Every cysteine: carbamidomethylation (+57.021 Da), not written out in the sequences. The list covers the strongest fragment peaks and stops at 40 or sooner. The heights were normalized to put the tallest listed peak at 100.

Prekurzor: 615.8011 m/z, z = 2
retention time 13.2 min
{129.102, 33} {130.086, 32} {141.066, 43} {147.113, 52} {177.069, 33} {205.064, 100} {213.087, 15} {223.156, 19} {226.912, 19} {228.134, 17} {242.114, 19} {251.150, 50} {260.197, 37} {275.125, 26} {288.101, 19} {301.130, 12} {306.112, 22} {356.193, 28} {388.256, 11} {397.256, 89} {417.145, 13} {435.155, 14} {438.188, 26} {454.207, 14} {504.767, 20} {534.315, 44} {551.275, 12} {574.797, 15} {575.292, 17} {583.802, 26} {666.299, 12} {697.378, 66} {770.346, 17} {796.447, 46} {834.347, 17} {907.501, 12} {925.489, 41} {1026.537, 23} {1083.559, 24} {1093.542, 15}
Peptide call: M(+15.99)GTEVYHHLK, probability 99%
Mods: oxidation on M1
Elemental formula: C54H83N15O16S
Matched intensity: 85%
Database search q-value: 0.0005
From protein: Enolase (O02654)
Residues: 184-193
Observed mass: 1229.588 Da
Residues whose order the peaks leave open: none
Ion assignments:
m/z 205.064: b2
m/z 397.256: y3
m/z 697.378: y5
m/z 147.113: y1
m/z 251.150: internal HL
m/z 796.447: y6
m/z 534.315: y4
m/z 141.066: b2-64
m/z 925.489: y7
m/z 260.197: y2
m/z 177.069: a2
m/z 129.102: y1-18
m/z 130.086: y1-17
m/z 438.188: internal YHH
m/z 583.802: prec-64^2
m/z 275.125: internal HH
m/z 1083.559: y9
m/z 1026.537: y8
m/z 306.112: b3
m/z 504.767: y8-18^2
m/z 288.101: b3-18
m/z 242.114: b3-64
m/z 223.156: internal HL-28
m/z 770.346: b7-64
m/z 834.347: b7
m/z 435.155: b4
m/z 417.145: b4-18
m/z 551.275: internal YHHL
m/z 301.130: internal YH

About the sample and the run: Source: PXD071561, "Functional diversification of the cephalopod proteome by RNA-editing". Sampled organism(s): Doryteuthis pealeii. The protease used was trypsin. MS instrument: Orbitrap Exploris 480 | fragmentation: HCD.